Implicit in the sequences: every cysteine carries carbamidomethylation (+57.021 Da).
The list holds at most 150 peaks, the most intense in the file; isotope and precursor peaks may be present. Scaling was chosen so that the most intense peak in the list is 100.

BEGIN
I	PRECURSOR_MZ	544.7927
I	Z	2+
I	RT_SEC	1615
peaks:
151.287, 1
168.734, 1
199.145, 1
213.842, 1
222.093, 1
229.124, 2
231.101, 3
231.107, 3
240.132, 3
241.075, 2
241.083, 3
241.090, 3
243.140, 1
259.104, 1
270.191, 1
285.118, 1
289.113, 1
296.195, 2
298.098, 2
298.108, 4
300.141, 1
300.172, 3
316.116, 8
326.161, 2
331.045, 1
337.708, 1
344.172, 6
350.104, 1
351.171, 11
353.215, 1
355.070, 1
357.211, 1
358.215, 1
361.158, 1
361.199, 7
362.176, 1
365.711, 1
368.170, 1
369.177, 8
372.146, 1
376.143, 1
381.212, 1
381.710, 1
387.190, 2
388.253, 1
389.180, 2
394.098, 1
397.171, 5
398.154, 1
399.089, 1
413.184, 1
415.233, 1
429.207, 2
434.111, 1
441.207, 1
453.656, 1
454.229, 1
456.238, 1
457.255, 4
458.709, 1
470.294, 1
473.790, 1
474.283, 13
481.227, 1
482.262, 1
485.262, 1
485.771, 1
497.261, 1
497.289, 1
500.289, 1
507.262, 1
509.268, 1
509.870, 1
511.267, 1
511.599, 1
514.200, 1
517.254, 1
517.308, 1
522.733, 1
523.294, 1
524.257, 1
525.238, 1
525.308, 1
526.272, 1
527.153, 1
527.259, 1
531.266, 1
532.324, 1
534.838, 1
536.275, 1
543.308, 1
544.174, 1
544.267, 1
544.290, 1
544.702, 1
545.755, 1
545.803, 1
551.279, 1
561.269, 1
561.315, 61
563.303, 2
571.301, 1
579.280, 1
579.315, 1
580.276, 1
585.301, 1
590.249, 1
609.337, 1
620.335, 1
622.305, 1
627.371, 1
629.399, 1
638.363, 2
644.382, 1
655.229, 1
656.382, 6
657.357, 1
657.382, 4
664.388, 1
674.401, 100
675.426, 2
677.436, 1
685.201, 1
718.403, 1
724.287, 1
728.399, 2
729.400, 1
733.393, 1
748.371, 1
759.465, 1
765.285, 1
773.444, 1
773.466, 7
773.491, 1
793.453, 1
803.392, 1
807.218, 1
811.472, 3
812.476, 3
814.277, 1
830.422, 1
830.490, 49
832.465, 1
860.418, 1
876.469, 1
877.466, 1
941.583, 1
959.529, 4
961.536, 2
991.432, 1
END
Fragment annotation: 361.20 y2 +WR, 474.28 y3 +L, 561.32 y4 +S, 674.40 y5 +L, 337.71 y5++, 773.47 y6 +V, 830.49 y7 +G, 959.53 y8 +E, 316.12 b3 +EEG, 344.17 y2-NH3, 457.26 y3-NH3, 543.31 y4-H2O, 656.38 y5-H2O, 241.08 b2-H2O, 397.17 b4-H2O, 231.10 a2, 536.28 p-NH3++, 300.17 int. LW, 357.21 int. GVLS, 500.29 int. LSLW, 657.38 y5-H2O isotope
Rank 1: EEGVLSLWR - 99%
Mods: none
Formula: C49H77N13O15
Share of listed intensity explained: 65%
Order not shown by the fragments: W8-R9

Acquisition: The peptides come from proteins digested with trypsin. The spectra were recorded on timsTOF Pro.